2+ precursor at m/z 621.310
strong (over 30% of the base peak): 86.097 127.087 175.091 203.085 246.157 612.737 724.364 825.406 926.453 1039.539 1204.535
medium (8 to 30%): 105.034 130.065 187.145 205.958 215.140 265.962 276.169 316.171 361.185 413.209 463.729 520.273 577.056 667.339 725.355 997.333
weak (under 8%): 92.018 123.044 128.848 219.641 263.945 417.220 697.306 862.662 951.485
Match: AMLTTGC[+57.0215]GFRK
Conf.: 99%
PTMs: carbamidomethylation on C7
Chemical formula: C52H88N16O15S2
Calculated mass: 1240.6056 Da
Share of listed intensity explained: 61%
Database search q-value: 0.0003
Source protein: Ribosomal protein S27, putative (Tc00.1047053506963.14, Q4DN73)
Protein positions: 72-82
Order not fixed by the main ion series: A1-M2, C7-K11
Identified fragments: 86.10 immonium L/I | 175.09 a2 | 187.15 int LT-CO | 203.09 b2 | 215.14 int LT | 316.17 b3 | 413.21 y7++ | 417.22 b4 | 463.73 y8++ | 520.27 y9++ | 667.34 y5 | 724.36 y6 | 825.41 y7 | 926.45 y8 | 1039.54 y9

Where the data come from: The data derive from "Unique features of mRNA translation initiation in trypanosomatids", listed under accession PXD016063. Species listed for the study: Leishmania tarentolae and Trypanosoma cruzi strain CL Brener. Proteins precipitated with ammonium acetate in methanol, trypsin digested, analysed by nanoLC-MS/MS on a Q Exactive Plus with EASY-nLC 1000. Digest: trypsin.